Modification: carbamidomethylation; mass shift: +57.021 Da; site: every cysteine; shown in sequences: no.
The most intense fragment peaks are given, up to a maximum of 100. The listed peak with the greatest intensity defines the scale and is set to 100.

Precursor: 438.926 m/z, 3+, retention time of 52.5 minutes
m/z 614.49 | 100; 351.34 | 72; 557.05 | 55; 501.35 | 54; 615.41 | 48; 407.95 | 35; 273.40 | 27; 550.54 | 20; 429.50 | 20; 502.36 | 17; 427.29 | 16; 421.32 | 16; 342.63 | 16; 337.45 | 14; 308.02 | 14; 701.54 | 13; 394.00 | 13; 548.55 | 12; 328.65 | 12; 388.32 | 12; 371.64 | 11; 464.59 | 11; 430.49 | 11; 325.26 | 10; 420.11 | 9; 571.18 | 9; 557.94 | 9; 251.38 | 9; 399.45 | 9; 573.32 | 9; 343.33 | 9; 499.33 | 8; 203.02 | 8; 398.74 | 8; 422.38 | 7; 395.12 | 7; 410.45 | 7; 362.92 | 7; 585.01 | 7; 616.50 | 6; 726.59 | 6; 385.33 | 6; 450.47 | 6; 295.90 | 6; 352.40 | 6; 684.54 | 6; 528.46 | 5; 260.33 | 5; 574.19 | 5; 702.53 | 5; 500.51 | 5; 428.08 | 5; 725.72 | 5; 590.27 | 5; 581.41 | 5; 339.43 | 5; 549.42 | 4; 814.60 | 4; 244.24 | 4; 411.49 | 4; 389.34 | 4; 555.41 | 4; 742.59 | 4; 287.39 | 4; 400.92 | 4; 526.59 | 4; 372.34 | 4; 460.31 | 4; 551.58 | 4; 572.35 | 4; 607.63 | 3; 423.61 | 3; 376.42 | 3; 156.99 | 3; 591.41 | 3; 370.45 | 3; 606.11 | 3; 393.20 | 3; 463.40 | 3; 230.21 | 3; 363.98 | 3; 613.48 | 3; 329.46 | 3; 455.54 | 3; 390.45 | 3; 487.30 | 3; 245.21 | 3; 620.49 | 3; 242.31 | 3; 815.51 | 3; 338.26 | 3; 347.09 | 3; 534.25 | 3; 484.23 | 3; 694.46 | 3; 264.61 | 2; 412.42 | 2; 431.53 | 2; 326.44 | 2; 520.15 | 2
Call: SDKEIQLLQLK
Assignment confidence: secure, 99%
Modified residues: none | Bonds covered: 7 of 10 | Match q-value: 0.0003 | Source protein: Nesprin-1 (Syne1, Q6ZWR6) | Location: 3630-3640 | Species: Mus musculus | Measured neutral mass: 1313.756 Da | Residues whose order the peaks leave open: S1-D2, K3-E4, L10-K11
Fragment assignments:
m/z 260.33: y(2) +LK
m/z 388.32: y(3) +Q
m/z 501.35: y(4) +L
m/z 251.38: y(4)^2+
m/z 308.02: y(5)^2+ +L
m/z 742.59: y(6) +Q
m/z 557.05: y(9)^2+ +KEI
m/z 460.31: b(4)
m/z 573.32: b(5) +I
m/z 701.54: b(6) +Q
m/z 351.34: b(6)^2+
m/z 814.60: b(7) +L
m/z 407.95: b(7)^2+
m/z 464.59: b(8)^2+ +L
m/z 371.64: y(6)^2+ or y(9)^3+
m/z 614.49: y(5) or y(10)^2+
m/z 389.34: y(3) isotope
m/z 502.36: y(4) isotope
m/z 702.53: b(6) isotope
m/z 815.51: b(7) isotope

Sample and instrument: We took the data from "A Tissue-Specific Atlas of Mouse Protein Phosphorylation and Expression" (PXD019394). Sample: Mus musculus. Sample details: run type: fraction series; material: brain; extract: whole proteome, in-gel tryptic digest; fraction: 1. The digesting enzyme was trypsin. Spectra were recorded on LTQ Orbitrap using CID fragmentation. Low-resolution MS/MS; allow 0.5 m/z on fragment masses.